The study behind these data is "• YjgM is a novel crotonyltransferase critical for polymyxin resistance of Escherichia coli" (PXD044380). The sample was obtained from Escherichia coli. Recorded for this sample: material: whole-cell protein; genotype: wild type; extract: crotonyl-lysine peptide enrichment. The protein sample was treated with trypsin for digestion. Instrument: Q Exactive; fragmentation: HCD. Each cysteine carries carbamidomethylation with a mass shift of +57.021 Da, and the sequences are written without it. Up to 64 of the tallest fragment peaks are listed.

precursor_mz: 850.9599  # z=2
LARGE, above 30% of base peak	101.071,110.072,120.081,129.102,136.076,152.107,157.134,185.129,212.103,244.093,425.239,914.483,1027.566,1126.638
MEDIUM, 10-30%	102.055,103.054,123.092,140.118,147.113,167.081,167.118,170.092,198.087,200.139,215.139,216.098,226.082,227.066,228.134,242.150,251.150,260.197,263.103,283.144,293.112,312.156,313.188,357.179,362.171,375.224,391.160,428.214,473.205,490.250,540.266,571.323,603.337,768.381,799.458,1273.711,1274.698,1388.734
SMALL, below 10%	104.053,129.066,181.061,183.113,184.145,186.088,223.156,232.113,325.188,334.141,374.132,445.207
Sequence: ALQDFVIDK[Crotonyl]IDDLK, 0.99
PTMs: crotonylation on K9; Explained intensity: 51%; From protein: Ribosomal silencing factor RsfS (rsfS, P0AAT6); Taxon: Escherichia coli; Measured neutral mass: 1699.905 Da; Residues the ladder does not order: A1-L2
Peak assignments: 101.071 [imm. Q]; 120.081 [imm. F]; 129.102 [y1-H2O]; 147.113 [y1]; 157.134 [a2]; 167.118 [b2-H2O]; 185.129 [b2]; 260.197 [y2]; 313.188 [b3]; 357.179 [internal LQD]; 362.171 [internal DFV]; 375.224 [y3]; 391.160 [internal QDF]; 425.239 [internal IDK[Crotonyl]]; 428.214 [b4]; 490.250 [y4]; 540.266 [internal DK[Crotonyl]ID]; 603.337 [y5]; 799.458 [y6]; 914.483 [y7]; 1027.566 [y8]; 1126.638 [y9]; 1273.711 [y10]; 1388.734 [y11]